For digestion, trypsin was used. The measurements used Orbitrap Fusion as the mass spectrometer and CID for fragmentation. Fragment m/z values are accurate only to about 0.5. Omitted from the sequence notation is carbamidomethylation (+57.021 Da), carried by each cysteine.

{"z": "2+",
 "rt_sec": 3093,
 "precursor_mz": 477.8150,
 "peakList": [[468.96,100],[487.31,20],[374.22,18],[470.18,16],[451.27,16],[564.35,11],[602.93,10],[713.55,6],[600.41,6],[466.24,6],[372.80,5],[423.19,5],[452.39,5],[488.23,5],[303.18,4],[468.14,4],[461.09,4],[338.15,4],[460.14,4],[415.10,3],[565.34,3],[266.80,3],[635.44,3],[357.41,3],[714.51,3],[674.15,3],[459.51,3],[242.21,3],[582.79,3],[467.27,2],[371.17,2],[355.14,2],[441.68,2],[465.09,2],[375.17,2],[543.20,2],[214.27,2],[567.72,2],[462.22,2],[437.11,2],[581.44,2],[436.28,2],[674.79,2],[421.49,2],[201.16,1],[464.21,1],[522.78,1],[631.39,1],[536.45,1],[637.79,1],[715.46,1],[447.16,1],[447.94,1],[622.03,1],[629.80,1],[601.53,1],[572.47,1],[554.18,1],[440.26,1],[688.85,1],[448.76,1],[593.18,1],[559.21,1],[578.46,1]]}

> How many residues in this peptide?
Residue count: 8.

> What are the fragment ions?
y2: 303.18
y3: 374.22
y4: 487.31
y5: 600.41
y6: 713.55
b2: 242.21
b3: 355.14
b3-NH3: 338.15
b4-NH3: 451.27
b5-NH3: 564.35
b6-NH3: 635.44
precursor-H2O++: 468.96
y3 M+1: 375.17
b4-NH3 M+1: 452.39
y4 M+1: 488.23
b5-NH3 M+1: 565.34
y5 M+1: 601.53
y6 M+1: 714.51

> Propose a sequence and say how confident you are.
QILLLAQR
Probability: 0.99

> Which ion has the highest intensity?
Peak m/z 468.96 -> precursor-H2O++: the whole peptide after loss of water.

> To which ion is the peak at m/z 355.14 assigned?
The annotation at m/z 355.14 is b3, which stands for the first 3 residues (QIL), charge 1+.

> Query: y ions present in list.
y2, y3, y4, y5 and y6.

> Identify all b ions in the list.
b2 and b3.